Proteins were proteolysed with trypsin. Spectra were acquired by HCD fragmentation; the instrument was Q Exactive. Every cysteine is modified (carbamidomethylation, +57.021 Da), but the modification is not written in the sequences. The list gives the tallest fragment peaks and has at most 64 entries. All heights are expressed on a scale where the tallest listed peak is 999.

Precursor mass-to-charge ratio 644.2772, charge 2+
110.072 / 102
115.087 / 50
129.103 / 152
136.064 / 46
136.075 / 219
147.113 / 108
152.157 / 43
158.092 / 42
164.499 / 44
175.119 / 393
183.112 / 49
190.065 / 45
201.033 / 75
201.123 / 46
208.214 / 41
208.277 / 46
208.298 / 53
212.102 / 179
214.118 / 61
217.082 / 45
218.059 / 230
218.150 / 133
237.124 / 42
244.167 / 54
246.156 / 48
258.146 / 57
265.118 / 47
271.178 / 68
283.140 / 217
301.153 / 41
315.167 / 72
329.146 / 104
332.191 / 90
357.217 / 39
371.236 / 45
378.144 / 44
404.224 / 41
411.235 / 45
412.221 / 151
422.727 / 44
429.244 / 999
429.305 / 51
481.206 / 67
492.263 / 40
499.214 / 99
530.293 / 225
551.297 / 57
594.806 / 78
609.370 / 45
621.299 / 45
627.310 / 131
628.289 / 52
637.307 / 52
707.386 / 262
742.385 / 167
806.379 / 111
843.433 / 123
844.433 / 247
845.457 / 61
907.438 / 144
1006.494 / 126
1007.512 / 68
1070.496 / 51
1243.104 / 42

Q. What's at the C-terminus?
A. Arginine, R.

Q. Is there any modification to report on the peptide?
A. Yes. On the peptide: oxidation on M8.

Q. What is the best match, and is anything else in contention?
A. GCYTGQEM[Oxidation]VAR (high, 99%)

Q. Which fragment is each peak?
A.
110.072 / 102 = unassigned
115.087 / 50 = unassigned
129.103 / 152 = unassigned
136.064 / 46 = unassigned
136.075 / 219 = imm. Y
147.113 / 108 = unassigned
152.157 / 43 = unassigned
158.092 / 42 = y1-NH3+
164.499 / 44 = unassigned
175.119 / 393 = y1+
183.112 / 49 = unassigned
190.065 / 45 = a2+
201.033 / 75 = unassigned
201.123 / 46 = unassigned
208.214 / 41 = unassigned
208.277 / 46 = unassigned
208.298 / 53 = unassigned
212.102 / 179 = unassigned
214.118 / 61 = unassigned
217.082 / 45 = unassigned
218.059 / 230 = b2+
218.150 / 133 = unassigned
237.124 / 42 = unassigned
244.167 / 54 = unassigned
246.156 / 48 = y2+
258.146 / 57 = unassigned
265.118 / 47 = unassigned
271.178 / 68 = unassigned
283.140 / 217 = unassigned
301.153 / 41 = unassigned
315.167 / 72 = unassigned
329.146 / 104 = unassigned
332.191 / 90 = unassigned
357.217 / 39 = unassigned
371.236 / 45 = unassigned
378.144 / 44 = unassigned
404.224 / 41 = unassigned
411.235 / 45 = unassigned
412.221 / 151 = unassigned
422.727 / 44 = unassigned
429.244 / 999 = unassigned
429.305 / 51 = unassigned
481.206 / 67 = unassigned
492.263 / 40 = y4+
499.214 / 99 = unassigned
530.293 / 225 = unassigned
551.297 / 57 = unassigned
594.806 / 78 = unassigned
609.370 / 45 = unassigned
621.299 / 45 = y5+
627.310 / 131 = unassigned
628.289 / 52 = unassigned
637.307 / 52 = unassigned
707.386 / 262 = unassigned
742.385 / 167 = y7-CH4SO+
806.379 / 111 = y7+
843.433 / 123 = y8-CH4SO+
844.433 / 247 = unassigned
845.457 / 61 = unassigned
907.438 / 144 = y8+
1006.494 / 126 = y9-CH4SO+
1007.512 / 68 = unassigned
1070.496 / 51 = y9+
1243.104 / 42 = unassigned

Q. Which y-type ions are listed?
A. y1, y2, y4, y5, y7, y8 and y9.

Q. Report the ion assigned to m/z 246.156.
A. m/z 246.156 = y2+; the last 2 residues (AR), charge 1+.

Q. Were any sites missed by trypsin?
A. There are none.